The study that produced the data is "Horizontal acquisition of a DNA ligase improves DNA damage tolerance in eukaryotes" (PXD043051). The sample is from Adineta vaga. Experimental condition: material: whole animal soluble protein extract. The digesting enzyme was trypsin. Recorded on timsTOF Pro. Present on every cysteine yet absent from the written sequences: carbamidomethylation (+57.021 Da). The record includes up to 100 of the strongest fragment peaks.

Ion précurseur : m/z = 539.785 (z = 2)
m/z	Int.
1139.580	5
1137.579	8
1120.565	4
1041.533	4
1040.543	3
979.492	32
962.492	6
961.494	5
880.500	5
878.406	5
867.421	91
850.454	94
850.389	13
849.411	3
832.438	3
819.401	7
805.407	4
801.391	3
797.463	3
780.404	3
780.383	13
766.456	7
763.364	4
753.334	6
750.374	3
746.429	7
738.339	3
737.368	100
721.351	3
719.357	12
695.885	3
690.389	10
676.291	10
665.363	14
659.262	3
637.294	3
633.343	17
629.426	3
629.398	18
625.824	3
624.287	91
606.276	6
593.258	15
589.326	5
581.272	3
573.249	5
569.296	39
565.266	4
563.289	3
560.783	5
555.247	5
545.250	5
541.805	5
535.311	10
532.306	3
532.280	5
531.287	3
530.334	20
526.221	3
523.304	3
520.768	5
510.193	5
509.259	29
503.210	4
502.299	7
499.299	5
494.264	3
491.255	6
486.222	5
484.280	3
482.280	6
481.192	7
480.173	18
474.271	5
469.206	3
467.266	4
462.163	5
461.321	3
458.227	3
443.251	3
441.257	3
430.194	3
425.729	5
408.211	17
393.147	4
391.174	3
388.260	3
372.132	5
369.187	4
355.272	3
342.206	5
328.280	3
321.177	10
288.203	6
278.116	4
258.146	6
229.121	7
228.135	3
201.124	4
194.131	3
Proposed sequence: VEIIDTSSSK (prob. 0.99)
Modified residues: none; Calculated mass: 1077.5554 Da; Bond coverage: 7 of 9; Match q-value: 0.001; Protein: Small ribosomal subunit protein eS28 (BJG266_LOCUS10844, A0A819F1D2); Observed mass: 1077.555 Da
Identified fragments: 201.124 a2 | 229.121 b2 | 321.177 y3 | 342.206 b3 | 369.187 y7 2+ | 408.211 y4 | 425.729 y8 2+ | 443.251 int(IIDT) | 491.255 y5-H2O | 509.259 y5 | 606.276 y6-H2O | 624.287 y6 | 719.357 y7-H2O | 737.368 y7 | 832.438 y8-H2O | 850.454 y8 | 961.494 y9-H2O | 962.492 y9-H2O M+1 | 979.492 y9